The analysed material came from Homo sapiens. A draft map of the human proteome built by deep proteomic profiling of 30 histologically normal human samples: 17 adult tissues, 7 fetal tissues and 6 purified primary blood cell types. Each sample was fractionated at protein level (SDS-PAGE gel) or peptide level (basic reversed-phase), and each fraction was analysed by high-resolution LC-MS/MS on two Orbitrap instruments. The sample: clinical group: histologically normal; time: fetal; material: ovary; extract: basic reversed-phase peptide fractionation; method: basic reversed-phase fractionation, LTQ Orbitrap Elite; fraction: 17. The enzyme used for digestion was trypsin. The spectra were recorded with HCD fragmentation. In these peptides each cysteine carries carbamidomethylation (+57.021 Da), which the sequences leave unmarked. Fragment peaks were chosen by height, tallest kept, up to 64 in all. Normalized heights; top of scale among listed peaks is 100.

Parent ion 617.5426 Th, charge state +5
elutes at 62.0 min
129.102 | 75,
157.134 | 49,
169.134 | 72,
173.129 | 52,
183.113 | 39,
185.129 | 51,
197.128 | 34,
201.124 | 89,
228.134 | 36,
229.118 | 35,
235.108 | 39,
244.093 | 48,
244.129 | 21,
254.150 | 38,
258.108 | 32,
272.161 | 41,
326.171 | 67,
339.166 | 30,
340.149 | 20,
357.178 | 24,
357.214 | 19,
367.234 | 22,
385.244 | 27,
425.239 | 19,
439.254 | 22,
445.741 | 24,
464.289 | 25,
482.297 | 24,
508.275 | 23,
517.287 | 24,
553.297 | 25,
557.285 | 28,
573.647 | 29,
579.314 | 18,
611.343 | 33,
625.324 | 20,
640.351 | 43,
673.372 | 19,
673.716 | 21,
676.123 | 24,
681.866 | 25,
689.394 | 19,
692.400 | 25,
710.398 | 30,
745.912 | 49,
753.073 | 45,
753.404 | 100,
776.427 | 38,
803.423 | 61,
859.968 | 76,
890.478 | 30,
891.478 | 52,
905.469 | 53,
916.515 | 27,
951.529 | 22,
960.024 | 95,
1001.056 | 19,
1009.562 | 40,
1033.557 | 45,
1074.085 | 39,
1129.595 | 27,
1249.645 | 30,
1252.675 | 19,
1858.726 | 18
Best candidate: IASLPVEVQEVSLLDKITDKESGERLSK - near certain, 99%
Molecular formula: C134H231N35O47
Intensity explained: 78%
Observed mass: 3082.677 Da
Peaks accounted for: {"689.394": "y6", "776.427": "y7", "905.469": "y8", "1033.557": "y9", "517.287": "y9^2+", "1249.645": "y11", "625.324": "y11^2+", "681.866": "y12^2+", "745.912": "y13^2+", "803.423": "y14^2+", "859.968": "y15^2+", "573.647": "y15^3+", "916.515": "y16^2+", "611.343": "y16^3+", "960.024": "y17^2+", "640.351": "y17^3+", "1009.562": "y18^2+", "673.372": "y18^3+", "1074.085": "y19^2+", "185.129": "b2", "272.161": "b3", "385.244": "b4", "482.297": "b5", "1252.675": "b12", "129.102": "y1-H2O", "508.275": "y9-H2O^2+", "1001.056": "y18-NH3^2+", "1129.595": "y20-NH3^2+", "254.150": "b3-H2O", "367.234": "b4-H2O", "464.289": "b5-H2O", "692.400": "b7-H2O", "157.134": "a2", "169.134": "int PV-CO", "173.129": "int SL-CO", "183.113": "int SL-H2O", "197.128": "int PV", "201.124": "int SL", "228.134": "int VQ", "229.118": "int VE", "244.129": "int DK", "258.108": "int QE", "326.171": "int PVE", "339.166": "int EVQ-H2O", "357.178": "int EVQ", "357.214": "int LDK", "425.239": "int PVEV", "439.254": "int LPVE", "553.297": "int PVEVQ"}